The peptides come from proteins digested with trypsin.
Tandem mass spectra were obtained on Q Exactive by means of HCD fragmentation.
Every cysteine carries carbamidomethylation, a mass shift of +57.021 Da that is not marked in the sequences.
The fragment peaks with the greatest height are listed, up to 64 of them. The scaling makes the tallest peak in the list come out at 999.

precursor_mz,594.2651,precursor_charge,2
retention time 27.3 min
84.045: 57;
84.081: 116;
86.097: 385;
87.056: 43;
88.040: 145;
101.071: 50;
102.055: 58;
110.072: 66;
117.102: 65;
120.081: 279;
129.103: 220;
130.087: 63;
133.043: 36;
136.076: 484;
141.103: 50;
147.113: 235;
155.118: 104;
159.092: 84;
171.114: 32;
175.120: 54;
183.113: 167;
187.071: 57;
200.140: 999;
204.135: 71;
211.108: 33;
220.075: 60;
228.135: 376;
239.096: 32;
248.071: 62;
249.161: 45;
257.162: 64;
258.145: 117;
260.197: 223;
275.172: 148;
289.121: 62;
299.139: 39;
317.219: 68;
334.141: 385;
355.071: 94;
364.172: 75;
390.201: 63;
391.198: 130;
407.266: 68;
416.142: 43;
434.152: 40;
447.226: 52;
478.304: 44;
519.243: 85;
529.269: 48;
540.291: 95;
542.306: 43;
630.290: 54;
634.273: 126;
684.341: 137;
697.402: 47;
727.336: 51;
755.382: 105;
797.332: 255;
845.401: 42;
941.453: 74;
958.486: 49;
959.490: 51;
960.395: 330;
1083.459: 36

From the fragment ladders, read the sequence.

For the precursor at m/z 594.2651 in charge state 2+, the neutral mass is 1186.516 Da.

y series, C-terminal end first, starting from the mass of water plus a proton (19.018):
y1 147.113: +128.095 = K
y2 275.172: +128.059 = Q
y3 390.201: +115.029 = D
y4 519.243: +129.042 = E
y5 634.273: +115.030 = D
y6 797.332: +163.059 = Y
y7 960.395: +163.063 = Y
Whole peptide (MH+) minus the last y ion: 227.13 = maybe A + R, or L/I + N, or Q + V; order not shown

b series, read from the N-terminus, starting from a proton (1.007):
b2 228.135: +227.128 = maybe A + R, or L/I + N, or Q + V; order not shown
b3 391.198: +163.063 = Y

Sequence with mass gaps: [227.128 Da]YYDEDQK.

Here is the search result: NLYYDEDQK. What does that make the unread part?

227.128: NL, 227.127 by calculation
The whole peptide comes to 1186.514 Da, against 1186.516 measured.

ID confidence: 99%
Peak annotations: a2 (200.140), imm. Y (136.076), imm. L/I (86.097), b2 (228.135), y7 (960.395), y6 (797.332), y1 (147.113), y1-18 (129.103), y2 (275.172), imm. D (88.040), b3 (391.198), y5 (634.273), y2-17 (258.145), imm. K-17 (84.081), y4 (519.243), y2-18 (257.162), y1-17 (130.087), y3 (390.201), imm. E (102.055), imm. E-18 (84.045), imm. Q (101.071), a1 (87.056), b2-17 (211.108)